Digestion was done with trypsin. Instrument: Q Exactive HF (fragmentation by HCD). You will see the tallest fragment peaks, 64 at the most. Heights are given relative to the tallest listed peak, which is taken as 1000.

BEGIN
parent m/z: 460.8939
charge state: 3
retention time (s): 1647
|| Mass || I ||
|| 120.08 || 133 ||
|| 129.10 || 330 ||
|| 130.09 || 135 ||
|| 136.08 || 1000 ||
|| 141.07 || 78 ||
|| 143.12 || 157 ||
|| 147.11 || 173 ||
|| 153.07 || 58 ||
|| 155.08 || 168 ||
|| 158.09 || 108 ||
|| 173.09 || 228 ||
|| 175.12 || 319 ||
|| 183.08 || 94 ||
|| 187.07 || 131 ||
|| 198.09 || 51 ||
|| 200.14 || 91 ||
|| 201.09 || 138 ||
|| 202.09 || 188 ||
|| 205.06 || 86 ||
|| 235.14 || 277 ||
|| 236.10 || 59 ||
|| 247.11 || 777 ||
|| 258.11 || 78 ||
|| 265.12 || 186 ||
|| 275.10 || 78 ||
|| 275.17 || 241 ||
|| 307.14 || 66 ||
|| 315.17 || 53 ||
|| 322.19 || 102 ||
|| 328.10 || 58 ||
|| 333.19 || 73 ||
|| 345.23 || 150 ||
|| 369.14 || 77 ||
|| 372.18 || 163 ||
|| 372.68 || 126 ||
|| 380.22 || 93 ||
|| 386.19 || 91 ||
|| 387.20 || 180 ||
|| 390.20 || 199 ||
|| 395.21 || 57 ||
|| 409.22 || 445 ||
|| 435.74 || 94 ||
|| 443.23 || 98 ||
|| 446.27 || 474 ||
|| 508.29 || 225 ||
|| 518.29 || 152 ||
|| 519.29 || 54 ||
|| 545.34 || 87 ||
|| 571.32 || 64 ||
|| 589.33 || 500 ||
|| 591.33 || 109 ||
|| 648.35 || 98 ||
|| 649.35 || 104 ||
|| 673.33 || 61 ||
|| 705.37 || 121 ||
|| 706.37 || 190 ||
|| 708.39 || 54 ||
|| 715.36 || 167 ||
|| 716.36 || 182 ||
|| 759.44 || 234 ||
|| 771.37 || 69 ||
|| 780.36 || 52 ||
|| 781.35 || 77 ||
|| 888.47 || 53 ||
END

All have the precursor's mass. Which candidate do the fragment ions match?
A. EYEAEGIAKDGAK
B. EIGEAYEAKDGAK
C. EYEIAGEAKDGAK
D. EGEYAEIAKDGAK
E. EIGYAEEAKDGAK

Answer: A (EYEAEGIAKDGAK). The b and y ion matches total 8 for A, 5 for B, 5 for C, 6 for D and 5 for E.

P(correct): 0.99
Fragment annotation: 129.10 y1-H2O, 130.09 y1-NH3, 136.08 imm Y, 147.11 y1, 200.14 y2-H2O, 258.11 int(AEG), 265.12 a2, 275.10 b2-H2O, 275.17 y3, 315.17 int(AKD), 380.22 y8(2+), 390.20 y4, 435.74 y9-H2O(2+), 518.29 y5, 571.32 y6-H2O, 589.33 y6, 759.44 y8, 888.47 y9